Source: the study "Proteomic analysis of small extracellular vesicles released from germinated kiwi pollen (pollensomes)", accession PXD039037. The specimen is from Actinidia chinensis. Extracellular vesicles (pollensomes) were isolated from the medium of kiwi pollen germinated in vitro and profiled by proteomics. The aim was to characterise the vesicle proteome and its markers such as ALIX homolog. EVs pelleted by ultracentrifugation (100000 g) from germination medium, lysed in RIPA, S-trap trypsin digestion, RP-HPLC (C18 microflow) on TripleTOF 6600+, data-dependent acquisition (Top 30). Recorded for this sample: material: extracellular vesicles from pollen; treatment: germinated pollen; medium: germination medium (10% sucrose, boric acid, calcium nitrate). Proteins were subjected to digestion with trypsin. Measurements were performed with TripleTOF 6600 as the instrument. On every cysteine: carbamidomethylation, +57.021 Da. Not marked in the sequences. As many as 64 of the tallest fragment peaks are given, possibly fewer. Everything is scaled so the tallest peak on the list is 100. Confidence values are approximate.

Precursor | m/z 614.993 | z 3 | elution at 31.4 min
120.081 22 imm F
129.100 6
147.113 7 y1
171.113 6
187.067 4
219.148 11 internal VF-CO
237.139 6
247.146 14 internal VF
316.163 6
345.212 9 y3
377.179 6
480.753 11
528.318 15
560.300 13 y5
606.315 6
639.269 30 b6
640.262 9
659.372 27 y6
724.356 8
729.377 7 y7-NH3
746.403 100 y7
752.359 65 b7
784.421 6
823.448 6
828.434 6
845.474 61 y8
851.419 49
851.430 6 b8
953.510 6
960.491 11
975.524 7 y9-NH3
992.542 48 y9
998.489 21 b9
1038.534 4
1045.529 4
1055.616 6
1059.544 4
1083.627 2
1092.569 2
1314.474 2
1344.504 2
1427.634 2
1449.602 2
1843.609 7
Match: HVSEADIVFVSVNTPTK (confident)
Elemental formula: C82H131N21O27
Calculated mass: 1841.9523 Da
Cleavages seen: 9 of 16
Protein: UDP-glucose 6-dehydrogenase (CEY00_Acc31472, A0A2R6PBQ6)
Protein positions: 75-91
Organism: Actinidia chinensis
Precursor neutral mass: 1841.957 Da
Order taken from the database: H1-D6, N13-T14, P15-T16